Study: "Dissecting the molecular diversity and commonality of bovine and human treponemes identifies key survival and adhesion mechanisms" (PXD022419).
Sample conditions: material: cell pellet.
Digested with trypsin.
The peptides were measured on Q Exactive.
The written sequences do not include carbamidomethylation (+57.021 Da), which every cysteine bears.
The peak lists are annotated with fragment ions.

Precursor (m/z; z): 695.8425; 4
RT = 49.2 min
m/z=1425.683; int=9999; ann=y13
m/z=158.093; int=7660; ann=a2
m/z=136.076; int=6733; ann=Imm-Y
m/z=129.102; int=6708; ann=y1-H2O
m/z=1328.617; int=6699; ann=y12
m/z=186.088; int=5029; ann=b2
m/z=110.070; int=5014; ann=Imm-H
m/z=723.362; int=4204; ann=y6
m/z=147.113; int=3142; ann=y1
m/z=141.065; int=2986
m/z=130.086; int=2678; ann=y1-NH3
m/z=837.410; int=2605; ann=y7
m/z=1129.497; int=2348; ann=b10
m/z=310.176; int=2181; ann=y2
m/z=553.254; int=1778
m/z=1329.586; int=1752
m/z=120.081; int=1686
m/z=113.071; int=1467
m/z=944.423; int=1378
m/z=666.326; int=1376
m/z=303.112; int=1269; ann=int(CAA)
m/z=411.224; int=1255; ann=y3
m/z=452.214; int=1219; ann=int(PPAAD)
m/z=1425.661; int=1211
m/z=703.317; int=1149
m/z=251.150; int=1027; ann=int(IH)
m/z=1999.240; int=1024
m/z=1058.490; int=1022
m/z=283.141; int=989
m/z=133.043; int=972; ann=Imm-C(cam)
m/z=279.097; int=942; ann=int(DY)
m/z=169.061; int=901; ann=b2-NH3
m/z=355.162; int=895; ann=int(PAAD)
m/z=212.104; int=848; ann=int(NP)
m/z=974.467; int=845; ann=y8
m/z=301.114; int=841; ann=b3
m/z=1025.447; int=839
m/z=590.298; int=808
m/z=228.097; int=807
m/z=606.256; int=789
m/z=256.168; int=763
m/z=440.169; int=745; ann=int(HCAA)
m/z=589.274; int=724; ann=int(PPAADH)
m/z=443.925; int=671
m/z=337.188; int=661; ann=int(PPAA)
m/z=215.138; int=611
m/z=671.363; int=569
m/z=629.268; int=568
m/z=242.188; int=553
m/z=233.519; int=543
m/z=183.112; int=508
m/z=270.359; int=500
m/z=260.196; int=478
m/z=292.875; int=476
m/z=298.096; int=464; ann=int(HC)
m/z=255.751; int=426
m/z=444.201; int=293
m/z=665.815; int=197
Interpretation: NADYIIHCAAIIPPAADHNPSQTYK
How sure: 99%
Mods: only the fixed ones | Share of listed intensity explained: 74% | Bonds covered: 11 of 24 | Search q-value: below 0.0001